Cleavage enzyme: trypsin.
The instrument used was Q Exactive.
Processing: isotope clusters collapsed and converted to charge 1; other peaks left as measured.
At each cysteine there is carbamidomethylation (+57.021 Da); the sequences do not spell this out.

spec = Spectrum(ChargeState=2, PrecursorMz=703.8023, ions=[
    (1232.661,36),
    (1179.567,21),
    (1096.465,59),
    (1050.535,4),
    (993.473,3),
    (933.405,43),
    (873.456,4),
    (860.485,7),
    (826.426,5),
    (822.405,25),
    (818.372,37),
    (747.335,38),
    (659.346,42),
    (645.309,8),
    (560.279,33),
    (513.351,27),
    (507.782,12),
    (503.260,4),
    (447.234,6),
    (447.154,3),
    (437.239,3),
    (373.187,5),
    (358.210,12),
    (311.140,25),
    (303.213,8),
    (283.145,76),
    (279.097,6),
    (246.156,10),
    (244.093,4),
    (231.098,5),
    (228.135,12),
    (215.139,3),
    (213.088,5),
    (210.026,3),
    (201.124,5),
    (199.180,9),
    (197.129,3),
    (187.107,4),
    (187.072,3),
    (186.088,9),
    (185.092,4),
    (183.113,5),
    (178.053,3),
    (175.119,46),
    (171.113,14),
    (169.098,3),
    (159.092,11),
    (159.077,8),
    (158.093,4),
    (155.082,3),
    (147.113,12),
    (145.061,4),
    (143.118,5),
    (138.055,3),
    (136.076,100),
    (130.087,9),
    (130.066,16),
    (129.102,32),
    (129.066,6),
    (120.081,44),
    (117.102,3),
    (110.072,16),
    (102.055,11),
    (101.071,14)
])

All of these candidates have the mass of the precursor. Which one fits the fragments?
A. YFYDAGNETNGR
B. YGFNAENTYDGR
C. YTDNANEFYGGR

YFYDAGNETNGR, listed as A. Matching b and y ions: 7 for A, 1 for B and 1 for C.

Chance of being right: 0.99
Labelled peaks: 101.071 int(AG-CO) | 102.055 immonium E | 120.081 immonium F | 129.066 int(AG) | 136.076 immonium Y | 158.093 y1-NH3 | 159.077 int(DA-CO) | 175.119 y1 | 187.072 int(DA) | 213.088 int(ET-H2O) | 231.098 int(ET) | 244.093 int(NE) | 279.097 int(YD) | 283.145 a2 | 311.140 b2 | 447.234 y4 | 747.335 y7 | 818.372 y8 | 933.405 y9 | 1096.465 y10